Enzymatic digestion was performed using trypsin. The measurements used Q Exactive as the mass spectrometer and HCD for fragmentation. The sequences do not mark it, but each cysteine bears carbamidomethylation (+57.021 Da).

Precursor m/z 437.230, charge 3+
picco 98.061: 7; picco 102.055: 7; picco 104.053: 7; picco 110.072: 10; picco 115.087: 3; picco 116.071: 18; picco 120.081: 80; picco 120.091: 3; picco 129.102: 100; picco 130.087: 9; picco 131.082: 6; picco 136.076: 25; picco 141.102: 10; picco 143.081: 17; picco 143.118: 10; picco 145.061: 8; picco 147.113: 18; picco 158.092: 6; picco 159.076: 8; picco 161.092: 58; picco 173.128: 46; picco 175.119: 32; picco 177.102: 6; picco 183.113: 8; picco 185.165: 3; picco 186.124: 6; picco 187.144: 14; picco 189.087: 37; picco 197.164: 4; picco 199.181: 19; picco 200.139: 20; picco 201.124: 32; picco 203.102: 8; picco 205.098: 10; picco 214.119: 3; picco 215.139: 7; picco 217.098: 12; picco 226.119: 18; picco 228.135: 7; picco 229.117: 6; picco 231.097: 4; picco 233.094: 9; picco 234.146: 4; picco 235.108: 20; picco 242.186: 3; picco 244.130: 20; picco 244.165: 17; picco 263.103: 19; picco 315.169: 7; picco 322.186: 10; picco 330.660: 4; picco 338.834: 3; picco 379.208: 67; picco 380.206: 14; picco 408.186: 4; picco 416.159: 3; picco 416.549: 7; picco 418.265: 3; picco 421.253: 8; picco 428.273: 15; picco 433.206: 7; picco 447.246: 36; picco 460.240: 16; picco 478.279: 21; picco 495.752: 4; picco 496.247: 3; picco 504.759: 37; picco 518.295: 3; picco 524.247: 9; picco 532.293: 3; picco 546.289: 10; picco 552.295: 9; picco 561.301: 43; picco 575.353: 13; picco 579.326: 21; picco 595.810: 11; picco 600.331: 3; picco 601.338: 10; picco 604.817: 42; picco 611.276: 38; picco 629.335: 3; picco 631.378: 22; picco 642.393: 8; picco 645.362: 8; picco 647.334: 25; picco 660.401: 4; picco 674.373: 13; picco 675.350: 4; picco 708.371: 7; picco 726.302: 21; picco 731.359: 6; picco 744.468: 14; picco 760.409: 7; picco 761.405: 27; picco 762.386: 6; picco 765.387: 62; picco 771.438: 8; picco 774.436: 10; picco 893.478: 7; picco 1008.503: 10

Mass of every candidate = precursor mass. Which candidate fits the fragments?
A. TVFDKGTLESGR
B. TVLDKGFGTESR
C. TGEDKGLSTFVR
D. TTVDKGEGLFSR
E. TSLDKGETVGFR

Choice E, TSLDKGETVGFR.

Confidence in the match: 99%
Explained peaks: 102.06 is Imm-E, 120.08 is Imm-F, 158.09 is y1-NH3, 161.09 is a2, 175.12 is y1, 189.09 is b2, 315.17 is int. KGE, 322.19 is y2, 379.21 is y3, 447.25 is y8 2+, 478.28 is y4, 495.75 is y9-H2O 2+, 496.25 is y9-NH3 2+, 504.76 is y9 2+, 552.30 is y10-H2O 2+, 561.30 is y10 2+, 579.33 is y5, 595.81 is y11-H2O 2+, 604.82 is y11 2+, 708.37 is y6, 731.36 is b7, 765.39 is y7, 893.48 is y8, 1008.50 is y9